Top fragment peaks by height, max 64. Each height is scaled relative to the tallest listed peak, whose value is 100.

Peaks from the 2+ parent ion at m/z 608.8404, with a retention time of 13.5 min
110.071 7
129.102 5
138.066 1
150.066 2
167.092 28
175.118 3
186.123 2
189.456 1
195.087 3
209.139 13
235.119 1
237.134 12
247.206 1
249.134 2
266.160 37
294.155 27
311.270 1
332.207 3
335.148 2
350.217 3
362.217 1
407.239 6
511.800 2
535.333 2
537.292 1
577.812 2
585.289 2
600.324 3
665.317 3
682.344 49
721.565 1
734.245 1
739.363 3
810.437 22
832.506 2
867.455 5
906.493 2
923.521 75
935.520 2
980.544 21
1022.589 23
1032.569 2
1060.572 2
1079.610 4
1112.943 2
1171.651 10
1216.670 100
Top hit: H[+57.0215]VIKPHIC[+57.0215]R (about even); alternatively [+57.0215]-HVIKPHIC[+57.0215]R (less likely)
Localization is not certain.
Ion assignments (top candidate):
110.071: imm. H
167.092: a1
175.118: y1
235.119: internal-PH
266.160: a2
294.155: b2
335.148: y2
407.239: b3
511.800: y8^2+
535.333: b4
585.289: y4
600.324: parent-17^2+
665.317: y5-17
682.344: y5
810.437: y6
906.493: y7-17
923.521: y7
1022.589: y8
1216.670: parent

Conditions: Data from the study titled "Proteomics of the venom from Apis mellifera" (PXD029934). Organism: Apis mellifera. Proteo-transcriptomic and comparative genomic study of the origin of bee venom genes across hymenopteran genomes. This dataset holds a single shotgun proteomics run of crude honeybee venom used to validate transcriptome-predicted venom proteins. Sample details: material: crude venom. Cleavage enzyme: trypsin. MS instrument: Q Exactive HF-X.